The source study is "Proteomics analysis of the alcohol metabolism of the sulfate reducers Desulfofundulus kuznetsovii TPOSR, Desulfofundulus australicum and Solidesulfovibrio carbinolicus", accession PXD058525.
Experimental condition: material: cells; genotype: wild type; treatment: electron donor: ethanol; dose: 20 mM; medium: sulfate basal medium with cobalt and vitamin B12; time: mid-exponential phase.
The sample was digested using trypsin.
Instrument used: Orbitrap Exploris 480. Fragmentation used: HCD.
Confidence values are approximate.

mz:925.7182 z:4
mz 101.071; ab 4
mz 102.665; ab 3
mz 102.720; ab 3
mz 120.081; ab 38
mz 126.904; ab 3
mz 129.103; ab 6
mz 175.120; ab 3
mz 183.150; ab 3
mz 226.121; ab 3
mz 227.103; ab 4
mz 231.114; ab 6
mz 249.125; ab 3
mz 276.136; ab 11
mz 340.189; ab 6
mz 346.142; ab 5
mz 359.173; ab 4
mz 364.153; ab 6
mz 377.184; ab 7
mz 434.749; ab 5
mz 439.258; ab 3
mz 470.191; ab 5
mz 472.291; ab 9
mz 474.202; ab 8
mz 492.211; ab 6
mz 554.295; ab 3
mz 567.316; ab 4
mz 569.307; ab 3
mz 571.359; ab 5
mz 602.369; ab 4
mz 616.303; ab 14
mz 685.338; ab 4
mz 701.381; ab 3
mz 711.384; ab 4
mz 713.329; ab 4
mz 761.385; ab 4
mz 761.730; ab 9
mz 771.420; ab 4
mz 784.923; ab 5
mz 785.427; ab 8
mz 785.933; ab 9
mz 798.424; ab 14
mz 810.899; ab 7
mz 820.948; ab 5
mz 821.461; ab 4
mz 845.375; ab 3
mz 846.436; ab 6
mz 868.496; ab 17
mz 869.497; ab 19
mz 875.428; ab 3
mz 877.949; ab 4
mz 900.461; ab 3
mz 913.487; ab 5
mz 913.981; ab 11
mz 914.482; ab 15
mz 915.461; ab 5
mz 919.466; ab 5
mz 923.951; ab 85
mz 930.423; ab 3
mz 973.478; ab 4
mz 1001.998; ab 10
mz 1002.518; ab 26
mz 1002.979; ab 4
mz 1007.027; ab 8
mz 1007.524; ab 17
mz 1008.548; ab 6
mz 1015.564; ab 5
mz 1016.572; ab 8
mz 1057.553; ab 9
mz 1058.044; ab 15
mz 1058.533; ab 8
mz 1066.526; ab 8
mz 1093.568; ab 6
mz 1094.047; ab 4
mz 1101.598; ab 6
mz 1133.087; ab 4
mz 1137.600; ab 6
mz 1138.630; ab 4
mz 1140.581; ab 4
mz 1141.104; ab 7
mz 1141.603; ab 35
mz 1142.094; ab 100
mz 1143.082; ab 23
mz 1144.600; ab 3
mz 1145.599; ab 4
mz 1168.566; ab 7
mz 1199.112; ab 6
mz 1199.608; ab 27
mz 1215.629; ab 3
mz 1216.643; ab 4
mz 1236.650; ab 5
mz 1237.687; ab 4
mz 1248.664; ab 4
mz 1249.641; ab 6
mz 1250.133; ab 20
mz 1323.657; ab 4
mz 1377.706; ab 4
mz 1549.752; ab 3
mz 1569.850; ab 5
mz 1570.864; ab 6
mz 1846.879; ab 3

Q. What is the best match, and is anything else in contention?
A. IKEAGPAMPIEVQGFEGVPEAGDEFVGVEDEKVAR [99%]

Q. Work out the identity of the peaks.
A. [(101.07, "Q immonium"), (120.08, "F immonium"), (175.12, "y1"), (226.12, "internal-AGP"), (340.19, "internal-PIE"), (439.26, "internal-PIEV"), (470.19, "internal-PEAGD"), (567.32, "internal-PIEVQ"), (569.31, "b11++"), (602.37, "y5"), (616.30, "y17+++"), (711.38, "b14++"), (784.92, "b15++"), (785.43, "b15++ iso1"), (785.93, "b15++ iso2"), (798.42, "b8"), (810.90, "y15++"), (846.44, "y7"), (875.43, "y16++"), (877.95, "b17++"), (923.95, "y17++"), (973.48, "y18++"), (1002.00, "y19++"), (1002.52, "y9"), (1008.55, "b10"), (1066.53, "y20++"), (1101.60, "y10"), (1137.60, "b11"), (1168.57, "y22++"), (1236.65, "b12"), (1248.66, "y11"), (1377.71, "y12"), (1549.75, "y14"), (1846.88, "y17")]
Likely interfering peptide: GAFTDPATWGEAPQKAEFPAEVPSIR, 3+, precursor 924.80. Ions: b3 276.14, b4 377.18, y4 472.29, b5 492.21, y5 571.36, y8 868.50, y9 1015.56, y10 1144.60